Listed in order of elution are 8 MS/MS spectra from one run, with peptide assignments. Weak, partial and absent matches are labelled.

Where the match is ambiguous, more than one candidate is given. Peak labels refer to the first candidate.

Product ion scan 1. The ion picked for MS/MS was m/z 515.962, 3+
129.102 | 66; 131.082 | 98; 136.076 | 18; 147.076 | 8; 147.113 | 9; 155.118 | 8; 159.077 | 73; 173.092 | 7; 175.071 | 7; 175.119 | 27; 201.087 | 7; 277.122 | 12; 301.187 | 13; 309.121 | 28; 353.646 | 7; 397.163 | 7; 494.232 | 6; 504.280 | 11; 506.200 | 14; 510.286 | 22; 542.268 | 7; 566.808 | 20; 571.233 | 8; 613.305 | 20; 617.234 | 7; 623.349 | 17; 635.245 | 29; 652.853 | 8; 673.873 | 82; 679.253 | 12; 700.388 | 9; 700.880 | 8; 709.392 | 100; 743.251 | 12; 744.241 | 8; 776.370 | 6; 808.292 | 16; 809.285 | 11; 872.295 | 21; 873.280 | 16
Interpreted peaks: 175.119: y1, 301.187: b3, 510.286: precursor-NH3+++, 566.808: y10++, 623.349: y11++, 673.873: y12++, 700.388: y13-H2O++, 700.880: y13-NH3++, 709.392: y13++
Possible peptides:
#1 KATLSSREVQTAVR | 90%

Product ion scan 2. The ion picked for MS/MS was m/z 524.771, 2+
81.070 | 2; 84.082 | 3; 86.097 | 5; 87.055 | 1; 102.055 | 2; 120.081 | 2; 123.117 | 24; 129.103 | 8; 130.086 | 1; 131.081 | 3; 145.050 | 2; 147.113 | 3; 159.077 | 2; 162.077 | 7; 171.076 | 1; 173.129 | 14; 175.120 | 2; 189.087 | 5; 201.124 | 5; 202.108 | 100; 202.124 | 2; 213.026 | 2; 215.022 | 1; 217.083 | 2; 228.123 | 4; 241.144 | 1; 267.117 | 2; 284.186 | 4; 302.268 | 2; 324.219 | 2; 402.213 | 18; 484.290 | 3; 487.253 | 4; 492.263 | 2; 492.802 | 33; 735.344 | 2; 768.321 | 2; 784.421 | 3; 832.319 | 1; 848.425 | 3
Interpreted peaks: 84.082: immonium K-NH3, 86.097: immonium L/I, 129.103: y1-H2O, 130.086: y1-NH3, 147.113: y1, 173.129: a2, 201.124: b2, 487.253: y4, 735.344: y6, 784.421: y7-CH4SO, 848.425: y7
Possible peptides:
#1 TVLTM(+15.99)PQDK | 90%

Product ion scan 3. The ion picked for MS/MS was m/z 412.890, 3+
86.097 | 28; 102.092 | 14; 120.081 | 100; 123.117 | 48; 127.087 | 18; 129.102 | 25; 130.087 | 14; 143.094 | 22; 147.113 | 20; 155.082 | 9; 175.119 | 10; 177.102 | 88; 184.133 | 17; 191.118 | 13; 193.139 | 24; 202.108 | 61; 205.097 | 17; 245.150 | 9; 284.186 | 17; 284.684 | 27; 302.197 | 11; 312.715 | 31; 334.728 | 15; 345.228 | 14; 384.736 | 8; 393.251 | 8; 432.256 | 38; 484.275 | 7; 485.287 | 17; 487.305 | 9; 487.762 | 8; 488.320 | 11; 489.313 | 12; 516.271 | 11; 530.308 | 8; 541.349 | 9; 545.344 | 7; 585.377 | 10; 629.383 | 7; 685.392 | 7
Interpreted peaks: 86.097: immonium L/I, 120.081: immonium F, 175.119: y1, 345.228: y3, 432.256: y4, 545.344: y5
Possible peptides:
#1 AKFDETLSGLR | 90%

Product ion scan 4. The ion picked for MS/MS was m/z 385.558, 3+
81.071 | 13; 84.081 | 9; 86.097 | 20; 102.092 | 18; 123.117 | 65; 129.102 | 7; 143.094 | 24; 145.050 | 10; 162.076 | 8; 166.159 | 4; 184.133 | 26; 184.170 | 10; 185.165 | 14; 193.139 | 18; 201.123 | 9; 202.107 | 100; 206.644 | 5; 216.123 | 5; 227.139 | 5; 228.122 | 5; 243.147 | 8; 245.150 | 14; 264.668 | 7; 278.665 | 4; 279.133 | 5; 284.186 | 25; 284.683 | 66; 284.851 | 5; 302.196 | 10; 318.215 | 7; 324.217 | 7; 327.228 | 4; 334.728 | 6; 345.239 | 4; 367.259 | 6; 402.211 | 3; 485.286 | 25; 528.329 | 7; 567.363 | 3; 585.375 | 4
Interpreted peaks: 84.081: immonium K-NH3, 86.097: immonium L/I, 129.102: y1-H2O, 185.165: a2, 201.123: y2-NH3, 284.186: y5++, 567.363: y5
Possible peptides:
#1 LVDLM(+15.99)LHVAK | 60%

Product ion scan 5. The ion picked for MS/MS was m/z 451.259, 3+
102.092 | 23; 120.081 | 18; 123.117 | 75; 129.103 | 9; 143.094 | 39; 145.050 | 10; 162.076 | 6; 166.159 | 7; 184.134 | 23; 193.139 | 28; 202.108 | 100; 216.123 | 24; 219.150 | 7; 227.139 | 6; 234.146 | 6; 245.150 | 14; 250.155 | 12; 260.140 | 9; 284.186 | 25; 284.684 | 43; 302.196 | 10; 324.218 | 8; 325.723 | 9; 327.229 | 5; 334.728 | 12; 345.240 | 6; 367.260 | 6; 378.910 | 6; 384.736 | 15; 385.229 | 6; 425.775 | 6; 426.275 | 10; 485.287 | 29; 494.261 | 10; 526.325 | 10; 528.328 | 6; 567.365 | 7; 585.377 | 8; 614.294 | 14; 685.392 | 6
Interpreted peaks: 120.081: immonium F, 129.103: y1-H2O, 219.150: a2, 234.146: y2, 494.261: y4
Possible peptides:
#1 VFEAAVKIPYSK | 60%

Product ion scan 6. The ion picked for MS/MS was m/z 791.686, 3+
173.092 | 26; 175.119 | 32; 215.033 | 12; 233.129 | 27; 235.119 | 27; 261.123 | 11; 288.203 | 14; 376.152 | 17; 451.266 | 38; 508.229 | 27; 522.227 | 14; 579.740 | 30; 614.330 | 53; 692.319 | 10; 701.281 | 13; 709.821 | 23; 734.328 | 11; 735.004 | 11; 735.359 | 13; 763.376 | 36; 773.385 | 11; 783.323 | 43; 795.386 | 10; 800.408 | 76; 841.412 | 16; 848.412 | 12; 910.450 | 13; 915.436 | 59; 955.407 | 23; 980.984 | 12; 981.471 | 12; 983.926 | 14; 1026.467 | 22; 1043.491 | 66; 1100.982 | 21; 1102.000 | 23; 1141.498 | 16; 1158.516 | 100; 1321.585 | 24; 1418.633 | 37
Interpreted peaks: 173.092: b2, 175.119: y1, 233.129: internal-PY-CO, 235.119: internal-PH, 261.123: internal-PY, 288.203: y2, 376.152: internal-PYD, 451.266: y3, 614.330: y4, 709.821: y10++, 734.328: y16+++, 783.323: internal-PHKEMC(+57.02), 795.386: b7, 800.408: y5, 915.436: y6, 955.407: b8, 983.926: y14++, 1026.467: y7-NH3, 1043.491: y7, 1100.982: y16++, 1141.498: y8-NH3, 1158.516: y8, 1321.585: y9, 1418.633: y10
Possible peptides:
#1 TAPHKEMC(+57.02)PYDQDWYYIR | 99%

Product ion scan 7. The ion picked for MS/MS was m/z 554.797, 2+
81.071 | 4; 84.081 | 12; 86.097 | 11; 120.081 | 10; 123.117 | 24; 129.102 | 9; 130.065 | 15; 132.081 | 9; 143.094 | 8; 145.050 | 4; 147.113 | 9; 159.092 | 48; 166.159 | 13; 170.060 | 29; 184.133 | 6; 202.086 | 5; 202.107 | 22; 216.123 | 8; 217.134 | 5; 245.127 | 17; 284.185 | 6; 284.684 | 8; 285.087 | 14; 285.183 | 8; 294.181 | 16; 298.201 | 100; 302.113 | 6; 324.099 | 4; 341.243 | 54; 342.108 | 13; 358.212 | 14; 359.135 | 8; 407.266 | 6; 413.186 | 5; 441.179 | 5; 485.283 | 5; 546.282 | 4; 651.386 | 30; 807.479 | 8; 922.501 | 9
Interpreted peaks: 84.081: immonium K-NH3, 86.097: immonium L/I, 120.081: immonium F, 129.102: y1-H2O, 147.113: y1, 159.092: immonium W, 294.181: y2, 302.113: b2, 358.212: internal-PFI, 359.135: b3, 407.266: y3, 546.282: precursor-NH3++, 651.386: y5, 807.479: y7, 922.501: y8
Possible peptides:
#1 WDGVPFIFK | 99%

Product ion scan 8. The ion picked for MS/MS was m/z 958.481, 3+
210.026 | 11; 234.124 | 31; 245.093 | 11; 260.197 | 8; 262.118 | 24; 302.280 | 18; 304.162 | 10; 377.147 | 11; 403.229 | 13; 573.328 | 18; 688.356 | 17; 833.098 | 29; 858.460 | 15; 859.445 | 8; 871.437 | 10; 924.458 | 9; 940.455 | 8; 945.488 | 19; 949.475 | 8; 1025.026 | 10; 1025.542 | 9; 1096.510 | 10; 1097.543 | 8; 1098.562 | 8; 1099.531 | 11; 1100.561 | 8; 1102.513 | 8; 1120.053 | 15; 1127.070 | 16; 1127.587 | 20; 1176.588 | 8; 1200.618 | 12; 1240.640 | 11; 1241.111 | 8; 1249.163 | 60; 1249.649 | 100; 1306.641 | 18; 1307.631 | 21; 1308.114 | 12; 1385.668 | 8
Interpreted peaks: 234.124: a2, 245.093: b2-NH3, 260.197: y2, 262.118: b2, 377.147: b3, 833.098: y21+++, 871.437: y22+++, 1025.026: y17++, 1098.562: y18++, 1127.070: y19++, 1200.618: y20++, 1240.640: y21-NH3++, 1249.163: y21++, 1306.641: y22++, 1307.631: b22++
Possible peptides:
#1 NFDPFGFSEARPENLLFFREAEIK | 90%

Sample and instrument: The sample was obtained from Ectocarpus siliculosus. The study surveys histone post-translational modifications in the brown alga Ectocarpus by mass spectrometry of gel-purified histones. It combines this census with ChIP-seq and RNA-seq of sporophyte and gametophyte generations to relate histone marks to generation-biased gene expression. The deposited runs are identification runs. Histones acid-extracted from isolated nuclei, TCA-precipitated, separated on 14% SDS-PAGE; bands excised and digested with trypsin/LysC (or chymotrypsin, ArgC, elastase); nanoLC-MS/MS on Q Exactive HF-X or TripleTOF 6600, Mascot search. Recorded for this sample: strain: Ec32; material: histones from isolated nuclei; extract: acid-extracted histones, SDS-PAGE gel band, protease digest. The proteins underwent trypsin digestion. Acquired on Q Exactive HF-X with HCD.